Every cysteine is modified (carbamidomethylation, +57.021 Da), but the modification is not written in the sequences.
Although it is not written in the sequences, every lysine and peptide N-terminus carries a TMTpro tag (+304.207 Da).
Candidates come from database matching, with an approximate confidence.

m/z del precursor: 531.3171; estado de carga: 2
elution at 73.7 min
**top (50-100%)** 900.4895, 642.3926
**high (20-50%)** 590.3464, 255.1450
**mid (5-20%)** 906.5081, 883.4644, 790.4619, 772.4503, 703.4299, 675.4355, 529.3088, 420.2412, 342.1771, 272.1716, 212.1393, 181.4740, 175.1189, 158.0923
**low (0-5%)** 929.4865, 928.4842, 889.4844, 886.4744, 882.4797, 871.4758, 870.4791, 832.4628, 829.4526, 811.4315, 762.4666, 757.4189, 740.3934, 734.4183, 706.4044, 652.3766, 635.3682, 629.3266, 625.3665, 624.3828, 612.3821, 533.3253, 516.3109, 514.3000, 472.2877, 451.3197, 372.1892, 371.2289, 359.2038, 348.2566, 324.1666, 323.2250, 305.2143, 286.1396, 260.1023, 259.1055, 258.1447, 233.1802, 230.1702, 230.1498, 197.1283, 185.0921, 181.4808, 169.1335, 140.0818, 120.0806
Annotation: y1+ (175.1189), y2+ (272.1716), y3+ (359.2038), y4+ (472.2877), y5+ (529.3088), y6+ (642.3926), b1+ (420.2412), b2+ (533.3253), b3+ (590.3464), b4+ (703.4299), b5+ (790.4619), y1-NH3+ (158.0923), y2-NH3+ (255.1450), y3-NH3+ (342.1771), y6-H2O+ (624.3828), y6-NH3+ (625.3665), b5-H2O+ (772.4503), a4+ (675.4355), a5+ (762.4666), internal SP (185.0921), internal GLS (258.1447), internal IGLS (371.2289), intact tag (305.2143)
Best match: DIGLSPR [75%]; else DLGLSPR [20%]

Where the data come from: Species in the dataset: Homo sapiens and Mus musculus. Recorded for this sample: run type: fraction series; material: hippocampus; tmt channels: wild type and Crbn knockout mice (4 each); fraction: 4. Proteolytic enzyme: trypsin. Which instrument and fragmentation? Orbitrap Eclipse and HCD.